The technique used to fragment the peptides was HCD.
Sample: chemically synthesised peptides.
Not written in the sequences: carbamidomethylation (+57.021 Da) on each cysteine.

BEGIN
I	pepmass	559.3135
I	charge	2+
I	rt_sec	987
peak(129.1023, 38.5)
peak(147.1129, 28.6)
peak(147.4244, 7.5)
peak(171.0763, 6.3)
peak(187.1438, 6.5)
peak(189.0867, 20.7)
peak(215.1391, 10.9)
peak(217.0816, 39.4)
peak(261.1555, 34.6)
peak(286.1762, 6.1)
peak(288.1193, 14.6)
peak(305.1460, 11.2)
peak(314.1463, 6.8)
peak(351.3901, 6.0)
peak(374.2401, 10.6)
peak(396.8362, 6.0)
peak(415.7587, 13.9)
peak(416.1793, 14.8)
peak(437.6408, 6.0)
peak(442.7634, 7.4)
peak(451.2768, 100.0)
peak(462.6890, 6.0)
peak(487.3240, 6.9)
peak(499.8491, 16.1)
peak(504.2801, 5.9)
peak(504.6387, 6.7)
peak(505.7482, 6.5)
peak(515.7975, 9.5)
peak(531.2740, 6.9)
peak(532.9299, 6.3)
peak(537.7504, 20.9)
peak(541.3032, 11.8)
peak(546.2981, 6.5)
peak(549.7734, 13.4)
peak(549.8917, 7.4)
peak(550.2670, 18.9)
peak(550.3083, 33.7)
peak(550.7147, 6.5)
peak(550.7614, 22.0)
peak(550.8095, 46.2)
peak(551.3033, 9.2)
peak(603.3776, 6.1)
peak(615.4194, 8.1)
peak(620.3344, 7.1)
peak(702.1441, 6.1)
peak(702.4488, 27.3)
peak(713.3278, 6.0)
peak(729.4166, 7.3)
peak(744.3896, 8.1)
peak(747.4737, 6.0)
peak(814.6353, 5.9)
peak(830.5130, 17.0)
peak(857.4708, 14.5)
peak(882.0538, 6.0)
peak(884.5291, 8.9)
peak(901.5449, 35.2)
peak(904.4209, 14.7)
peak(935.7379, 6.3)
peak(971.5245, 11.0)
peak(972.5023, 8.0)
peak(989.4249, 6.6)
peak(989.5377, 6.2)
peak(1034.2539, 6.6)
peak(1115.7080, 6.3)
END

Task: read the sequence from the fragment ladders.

Precursor m/z = 559.3135, charge = 2+, neutral mass = 1116.612 Da.

y series, C-terminal end first, starting from the mass of water plus a proton (19.018):
y1 147.1129: +128.0951 = K
y2 261.1555: +114.0426 = N
y3 374.2401: +113.0846 = L/I
y4 487.3240: +113.0839 = L/I
y5 615.4194: +128.0954 = K
y6 702.4488: +87.0294 = S
y7 830.5130: +128.0642 = Q
y8 901.5449: +71.0319 = A
Mass difference, last y ion to MH+: 216.07 = perhaps D + T, or E + S (order unknown)

The b ladder begins at 1.007 (a proton) and is read from the N-terminus:
b2 217.0816: +216.0743 = perhaps D + T, or E + S (order unknown)
b3 288.1193: +71.0377 = A
b4 416.1793: +128.0600 = Q
b? 744.3896: +328.2103 = an unread stretch
b? 857.4708: +113.0812 = L/I
b? 971.5245: +114.0537 = N
Whole peptide (MH+, less water) minus the last b ion: 128.08 = K

Reading, N- to C-terminus: {216.0743}AQSKLLNK (unresolved stretches are given as masses). L stands for leucine or isoleucine, which have the same mass.

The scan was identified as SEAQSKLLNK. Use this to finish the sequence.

216.0743 Da is SE, whose residues add up to 216.075.
Total: 1116.614 Da calculated, 1116.612 Da from the precursor.

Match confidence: 0.99
Peak assignments: 129.10 -> y1-H2O; 147.11 -> y1; 189.09 -> a2; 217.08 -> b2; 261.16 -> y2; 288.12 -> b3; 374.24 -> y3; 415.76 -> y7(2+); 416.18 -> b4; 442.76 -> y8-NH3(2+); 451.28 -> y8(2+); 487.32 -> y4; 515.80 -> y9(2+); 550.31 -> precursor-H2O(2+); 550.81 -> precursor-H2O(2+) iso1; 615.42 -> y5; 702.45 -> y6; 744.39 -> b7; 830.51 -> y7; 857.47 -> b8; 884.53 -> y8-NH3; 901.54 -> y8; 971.52 -> b9